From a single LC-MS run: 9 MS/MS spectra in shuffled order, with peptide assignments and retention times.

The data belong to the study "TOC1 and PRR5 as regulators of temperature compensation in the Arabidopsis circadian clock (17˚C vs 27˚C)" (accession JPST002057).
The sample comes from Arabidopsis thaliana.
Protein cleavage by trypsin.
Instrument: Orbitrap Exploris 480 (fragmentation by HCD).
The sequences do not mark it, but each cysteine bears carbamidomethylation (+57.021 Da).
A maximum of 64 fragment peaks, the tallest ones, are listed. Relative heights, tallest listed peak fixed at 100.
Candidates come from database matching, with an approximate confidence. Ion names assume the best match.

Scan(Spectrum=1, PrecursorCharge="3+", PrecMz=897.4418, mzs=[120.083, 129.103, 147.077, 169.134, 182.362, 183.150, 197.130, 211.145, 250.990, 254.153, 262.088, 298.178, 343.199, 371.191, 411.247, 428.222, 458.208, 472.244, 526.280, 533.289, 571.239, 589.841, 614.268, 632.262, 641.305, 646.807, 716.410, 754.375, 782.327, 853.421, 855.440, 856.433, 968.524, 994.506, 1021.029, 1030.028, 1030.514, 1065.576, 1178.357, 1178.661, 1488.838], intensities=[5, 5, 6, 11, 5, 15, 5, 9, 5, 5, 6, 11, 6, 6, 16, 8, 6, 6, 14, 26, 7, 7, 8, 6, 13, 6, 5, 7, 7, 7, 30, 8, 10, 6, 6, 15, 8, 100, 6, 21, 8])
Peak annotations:
y3	411.25
y4	526.28
y5	641.31
y6	754.38
y7	855.44
y7^2+	428.22
y8	968.52
y9	1065.58
y9^2+	533.29
y10	1178.66
y10^2+	589.84
y13^2+	716.41
y14	1488.84
y20^2+	1030.03
b4	371.19
b5	472.24
b6	632.26
y20-H2O^2+	1021.03
b6-H2O	614.27
a2	147.08
a4	343.20
internal PV-CO	169.13
internal LP-CO	183.15
internal PV	197.13
internal LP	211.15
internal PGV	254.15
internal TC	262.09
internal PVT	298.18
internal PVTC	458.21
internal PEASAD	571.24
Best hit: SSPVTCPEASADGPGVLPITIDDHVR
Confidence in the match: very high
Retention time: 73.3 min

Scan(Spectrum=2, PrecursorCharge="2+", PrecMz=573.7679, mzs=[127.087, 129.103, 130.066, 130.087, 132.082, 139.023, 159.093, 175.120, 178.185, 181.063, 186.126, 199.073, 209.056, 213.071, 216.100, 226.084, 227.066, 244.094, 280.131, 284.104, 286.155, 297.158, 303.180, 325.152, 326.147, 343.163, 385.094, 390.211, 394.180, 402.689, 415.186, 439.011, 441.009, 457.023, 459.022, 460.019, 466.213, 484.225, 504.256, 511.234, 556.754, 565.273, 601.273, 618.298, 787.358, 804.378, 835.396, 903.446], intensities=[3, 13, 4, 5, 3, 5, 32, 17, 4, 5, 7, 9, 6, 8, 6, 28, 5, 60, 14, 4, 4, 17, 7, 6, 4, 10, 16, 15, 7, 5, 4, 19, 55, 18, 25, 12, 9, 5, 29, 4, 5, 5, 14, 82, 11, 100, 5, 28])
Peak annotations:
y1	175.12
y3	303.18
y4	390.21
y5	504.26
y6	618.30
y7	804.38
y7^2+	402.69
y8	903.45
b2	244.09
b3	343.16
y3-NH3	286.16
y6-NH3	601.27
y7-NH3	787.36
y7-NH3^2+	394.18
b2-H2O	226.08
b2-NH3	227.07
b3-H2O	325.15
b4-H2O	511.23
a2	216.10
imm W	159.09
Best hit: ENVWNNSGAR
Confidence in the match: very high
Retention time: 21.0 min

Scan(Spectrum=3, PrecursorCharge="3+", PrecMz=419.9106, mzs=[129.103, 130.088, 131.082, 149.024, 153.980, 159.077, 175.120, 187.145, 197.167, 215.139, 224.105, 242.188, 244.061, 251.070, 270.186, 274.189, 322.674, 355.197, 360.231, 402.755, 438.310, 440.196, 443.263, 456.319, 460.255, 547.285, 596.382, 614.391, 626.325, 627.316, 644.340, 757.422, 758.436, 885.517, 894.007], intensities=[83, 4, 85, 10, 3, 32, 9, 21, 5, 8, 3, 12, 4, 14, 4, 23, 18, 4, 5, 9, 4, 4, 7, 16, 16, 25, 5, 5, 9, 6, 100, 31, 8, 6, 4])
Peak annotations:
y1	175.12
y2	274.19
y4	460.26
y5	547.29
y6	644.34
y6^2+	322.67
y7	757.42
y8	885.52
y8^2+	443.26
b2	159.08
b6	614.39
y6-H2O	626.33
y6-NH3	627.32
b4-H2O	355.20
b6-H2O	596.38
a2	131.08
internal TL-CO	187.15
internal TL	215.14
internal LK	242.19
internal TLKL	456.32
Best hit: SATLKLPSGEVR
Confidence in the match: very high
Retention time: 36.2 min

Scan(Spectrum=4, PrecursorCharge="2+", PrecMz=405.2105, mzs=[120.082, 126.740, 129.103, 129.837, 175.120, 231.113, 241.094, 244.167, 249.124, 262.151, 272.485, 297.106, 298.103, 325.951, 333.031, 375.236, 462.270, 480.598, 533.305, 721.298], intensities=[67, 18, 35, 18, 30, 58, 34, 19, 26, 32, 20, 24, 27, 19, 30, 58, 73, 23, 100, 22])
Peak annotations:
y1	175.12
y2	262.15
y3	375.24
y4	462.27
y5	533.31
a2	249.12
imm F	120.08
Best hit: EFASLSR
Confidence in the match: very high
Retention time: 26.7 min

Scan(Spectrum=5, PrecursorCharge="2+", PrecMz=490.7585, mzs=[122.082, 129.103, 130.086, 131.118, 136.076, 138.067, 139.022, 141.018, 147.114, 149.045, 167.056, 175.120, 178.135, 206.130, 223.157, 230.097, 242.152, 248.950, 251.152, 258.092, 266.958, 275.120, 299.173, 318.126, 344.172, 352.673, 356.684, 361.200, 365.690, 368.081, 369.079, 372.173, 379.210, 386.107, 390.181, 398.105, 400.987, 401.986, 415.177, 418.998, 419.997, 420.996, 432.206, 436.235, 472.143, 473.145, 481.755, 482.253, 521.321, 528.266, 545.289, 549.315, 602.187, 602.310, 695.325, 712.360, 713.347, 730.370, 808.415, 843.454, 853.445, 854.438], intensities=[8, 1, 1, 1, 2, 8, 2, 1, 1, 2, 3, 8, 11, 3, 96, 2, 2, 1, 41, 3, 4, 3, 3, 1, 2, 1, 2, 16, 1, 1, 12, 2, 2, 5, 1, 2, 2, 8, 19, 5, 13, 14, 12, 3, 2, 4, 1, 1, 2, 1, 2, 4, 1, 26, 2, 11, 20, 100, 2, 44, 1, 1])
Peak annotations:
y1	175.12
y3	432.21
y4	545.29
y5	602.31
y6	730.37
y6^2+	365.69
y7	843.45
b2	251.15
b3	379.21
b4	436.24
b5	549.32
y2-NH3	318.13
y3-NH3	415.18
y4-NH3	528.27
y6-NH3	713.35
b3-H2O	361.20
a2	223.16
a5	521.32
parent-H2O^2+	481.76
parent-NH3^2+	482.25
internal PC-CO	230.10
internal IQ	242.15
internal PC	258.09
internal IQG	299.17
Best hit: HIQGLPCR
Confidence in the match: very high
Retention time: 17.2 min

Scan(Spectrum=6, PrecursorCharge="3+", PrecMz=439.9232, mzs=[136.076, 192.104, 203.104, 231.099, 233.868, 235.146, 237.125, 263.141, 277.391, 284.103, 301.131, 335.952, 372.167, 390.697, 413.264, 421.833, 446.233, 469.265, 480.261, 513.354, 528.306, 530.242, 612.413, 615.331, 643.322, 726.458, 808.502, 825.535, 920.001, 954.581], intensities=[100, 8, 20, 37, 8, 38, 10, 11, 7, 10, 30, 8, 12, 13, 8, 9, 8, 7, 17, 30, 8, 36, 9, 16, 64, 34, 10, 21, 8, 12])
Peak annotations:
y4	513.35
y5	612.41
y6	726.46
y7	825.54
y7^2+	413.26
y8	954.58
y9^2+	528.31
b2	263.14
y7-NH3	808.50
a2	235.15
internal TE-CO	203.10
internal TE	231.10
imm Y	136.08
Best hit: VYTEVNVIRPK
Confidence in the match: very high
Retention time: 35.7 min

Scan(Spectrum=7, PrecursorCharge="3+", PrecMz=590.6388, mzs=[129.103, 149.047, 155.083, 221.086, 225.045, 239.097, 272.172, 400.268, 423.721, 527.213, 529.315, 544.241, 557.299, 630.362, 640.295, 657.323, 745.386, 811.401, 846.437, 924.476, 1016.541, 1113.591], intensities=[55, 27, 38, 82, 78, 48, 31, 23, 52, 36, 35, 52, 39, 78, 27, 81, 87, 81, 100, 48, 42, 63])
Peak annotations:
y2	272.17
y3	400.27
y4	529.32
y5	630.36
y6	745.39
y7	846.44
y7^2+	423.72
y9	1016.54
y10	1113.59
y10^2+	557.30
b5	544.24
b6	657.32
b8	811.40
b9	924.48
b5-NH3	527.21
b6-NH3	640.30
internal PG	155.08
Best hit: KGENDLPGLTDTEKPR
Confidence in the match: very high
Retention time: 31.3 min

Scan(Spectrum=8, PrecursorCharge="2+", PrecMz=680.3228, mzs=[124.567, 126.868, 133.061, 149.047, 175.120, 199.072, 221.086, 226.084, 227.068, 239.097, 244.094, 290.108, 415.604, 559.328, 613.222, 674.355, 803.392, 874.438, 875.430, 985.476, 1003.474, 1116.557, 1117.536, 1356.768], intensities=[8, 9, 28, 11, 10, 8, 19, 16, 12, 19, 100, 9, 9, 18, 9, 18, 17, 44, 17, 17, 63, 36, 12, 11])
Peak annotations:
y1	175.12
y5	559.33
y6	674.36
y7	803.39
y8	874.44
y9	1003.47
y10	1116.56
b2	244.09
y9-H2O	985.48
b2-H2O	226.08
b2-NH3	227.07
Best hit: DQIEAEDAEIAR
Confidence in the match: very high
Retention time: 40.0 min

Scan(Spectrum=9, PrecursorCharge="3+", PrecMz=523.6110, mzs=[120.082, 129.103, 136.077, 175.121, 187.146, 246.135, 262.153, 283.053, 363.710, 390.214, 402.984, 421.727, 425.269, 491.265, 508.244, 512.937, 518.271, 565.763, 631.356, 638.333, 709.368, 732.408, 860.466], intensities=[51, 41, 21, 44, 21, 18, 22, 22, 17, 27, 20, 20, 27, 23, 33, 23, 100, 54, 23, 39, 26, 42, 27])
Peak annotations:
y1	175.12
y2	262.15
y3	390.21
y4	518.27
y5	631.36
y6	732.41
y7	860.47
b4	491.27
b4^2+	246.14
b5	638.33
b6	709.37
y7-H2O^2+	421.73
imm F	120.08
imm Y	136.08
Best hit: KYQAFAQTLQQSR
Confidence in the match: very high
Retention time: 33.1 min